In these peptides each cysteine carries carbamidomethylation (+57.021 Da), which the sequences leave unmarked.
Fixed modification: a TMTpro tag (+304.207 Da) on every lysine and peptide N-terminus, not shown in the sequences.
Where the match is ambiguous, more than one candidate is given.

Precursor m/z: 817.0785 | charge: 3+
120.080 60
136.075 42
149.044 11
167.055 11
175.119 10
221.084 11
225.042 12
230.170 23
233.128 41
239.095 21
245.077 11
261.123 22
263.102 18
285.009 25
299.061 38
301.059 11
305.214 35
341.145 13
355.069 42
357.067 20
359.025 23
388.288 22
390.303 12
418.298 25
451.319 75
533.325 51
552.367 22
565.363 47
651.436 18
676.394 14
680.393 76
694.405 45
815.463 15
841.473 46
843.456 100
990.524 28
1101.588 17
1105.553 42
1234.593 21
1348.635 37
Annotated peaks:
| m/z | ion |
|---|---|
| 120.080 | imm(F) |
| 136.075 | imm(Y) |
| 233.128 | int. PY-CO |
| 245.077 | int. DE |
| 261.123 | int. PY |
| 263.102 | int. DF |
| 305.214 | intact tag |
| 341.145 | int. ENP |
| 390.303 | a1 |
| 418.298 | b1 |
| 451.319 | y1 |
| 533.325 | b2 |
| 565.363 | y2 |
| 676.394 | y3-H2O |
| 680.393 | b3 |
| 694.405 | y3 |
| 815.463 | a4 |
| 841.473 | y4 |
| 843.456 | b4 |
| 990.524 | b5 |
| 1101.588 | y6 |
| 1105.553 | b6 |
| 1234.593 | b7 |
| 1348.635 | b8 |
Likeliest peptide: IDFYFDENPYFENK
Confidence: 0.99
Modified residues: only the fixed ones | Formula: C104[13C]14H163N19[15N]4O33 | Precursor mass error: +0.1 ppm | Residues whose order the peaks leave open: P9-Y10

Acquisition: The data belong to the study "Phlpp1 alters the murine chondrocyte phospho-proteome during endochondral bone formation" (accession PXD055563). Taxon: Mus musculus. Sample details: material: chondrocytes; extract: phosphopeptide enriched (Fe-NTA); fraction: 04. The protein sample was treated with trypsin for digestion. Instrument: Orbitrap Fusion Lumos.